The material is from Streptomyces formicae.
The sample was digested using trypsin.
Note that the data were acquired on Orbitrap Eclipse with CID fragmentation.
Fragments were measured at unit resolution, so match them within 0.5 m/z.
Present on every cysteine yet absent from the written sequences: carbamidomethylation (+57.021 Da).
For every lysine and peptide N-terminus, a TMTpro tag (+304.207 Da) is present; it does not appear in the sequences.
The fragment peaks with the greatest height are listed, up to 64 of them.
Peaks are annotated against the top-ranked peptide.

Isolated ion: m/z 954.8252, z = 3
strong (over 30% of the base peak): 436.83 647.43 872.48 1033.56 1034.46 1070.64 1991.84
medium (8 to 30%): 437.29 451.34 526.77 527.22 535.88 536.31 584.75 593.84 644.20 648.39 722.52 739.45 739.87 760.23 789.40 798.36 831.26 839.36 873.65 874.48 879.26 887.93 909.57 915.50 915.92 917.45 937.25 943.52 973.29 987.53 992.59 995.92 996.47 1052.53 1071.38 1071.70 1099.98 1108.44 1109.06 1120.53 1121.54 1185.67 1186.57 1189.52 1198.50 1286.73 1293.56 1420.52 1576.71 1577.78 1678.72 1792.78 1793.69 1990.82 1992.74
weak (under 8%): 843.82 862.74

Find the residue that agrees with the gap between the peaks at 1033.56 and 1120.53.
For a gap of 86.97, the match is serine (S), with residue mass 87.03.

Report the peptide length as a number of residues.
Length: 22 residues.

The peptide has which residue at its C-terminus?
K (lysine).

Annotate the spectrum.
436.83 is y5++, 451.34 is y1, 535.88 is y7++, 647.43 is y3, 648.39 is y3 M+1, 739.45 is b12++, 839.36 is b14++, 843.82 is y13++, 862.74 is y14-H2O++, 872.48 is y5, 873.65 is y5 M+1, 887.93 is b15-H2O++, 915.50 is y15++, 995.92 is b17++, 1033.56 is b7, 1034.46 is b7 M+1, 1070.64 is y7, 1108.44 is b19++, 1120.53 is b8, 1121.54 is b8 M+1, 1185.67 is y8, 1186.57 is y8 M+1, 1286.73 is y9, 1420.52 is b11, 1576.71 is b13, 1792.78 is b15, 1793.69 is b15 M+1, 1990.82 is b17

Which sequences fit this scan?
1. GVDDNDISGDQGVTDPTPQPVK, probability 99%

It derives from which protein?
Putative secreted protein (KY5_5925c, A0A291QHM0), residues 130 to 151.

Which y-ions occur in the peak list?
y1, y3, y5, y7, y8, y9, y13 and y15.

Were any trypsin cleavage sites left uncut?
There are none.